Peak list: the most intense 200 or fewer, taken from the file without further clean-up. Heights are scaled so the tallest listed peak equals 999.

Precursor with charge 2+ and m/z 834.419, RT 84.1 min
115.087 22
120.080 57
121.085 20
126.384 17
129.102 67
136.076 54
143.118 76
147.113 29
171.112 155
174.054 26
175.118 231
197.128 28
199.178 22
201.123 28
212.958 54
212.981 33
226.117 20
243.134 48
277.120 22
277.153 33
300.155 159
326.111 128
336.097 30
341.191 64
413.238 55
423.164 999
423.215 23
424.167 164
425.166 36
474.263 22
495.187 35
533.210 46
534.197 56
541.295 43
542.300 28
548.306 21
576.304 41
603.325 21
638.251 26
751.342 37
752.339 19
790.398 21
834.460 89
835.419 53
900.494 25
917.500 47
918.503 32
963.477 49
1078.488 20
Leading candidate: GLELYLDLLSQPC[+47.9847]R [strong]
PTMs: trioxidation on C13; Molecular formula: C72H118N18O25S; Calculated monoisotopic mass: 1666.8236 Da; Intensity explained: 72%; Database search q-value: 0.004; Observed mass: 1666.823 Da; Residues whose order the peaks leave open: G1-L2, L6-L8, S10-Q11
Fragment matches: 423.164 y3; 175.118 y1; 424.167 y3+i; 300.155 b3; 171.112 b2; 326.111 y2; 143.118 a2; 534.197 y4-NH3; 413.238 b4; 136.076 Y immonium; 243.134 internal LE; 917.500 b8; 533.210 y4-H2O; 576.304 b5; 751.342 y6; 277.153 internal LY; 918.503 b8+i; 201.123 internal LS; 638.251 y5; 548.306 a5; 226.117 internal QP; 752.339 y6+i

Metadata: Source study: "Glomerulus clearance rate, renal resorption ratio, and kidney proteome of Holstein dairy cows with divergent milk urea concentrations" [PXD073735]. Origin (species): Bos taurus. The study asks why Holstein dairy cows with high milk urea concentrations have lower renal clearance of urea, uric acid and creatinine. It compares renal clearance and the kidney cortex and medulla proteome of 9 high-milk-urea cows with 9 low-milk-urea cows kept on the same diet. The sample: strain: German Holstein; material: kidney cortex and medulla; medium: total mixed ration, 15% crude protein. The protein sample was treated with trypsin for digestion. Measured on Q Exactive HF.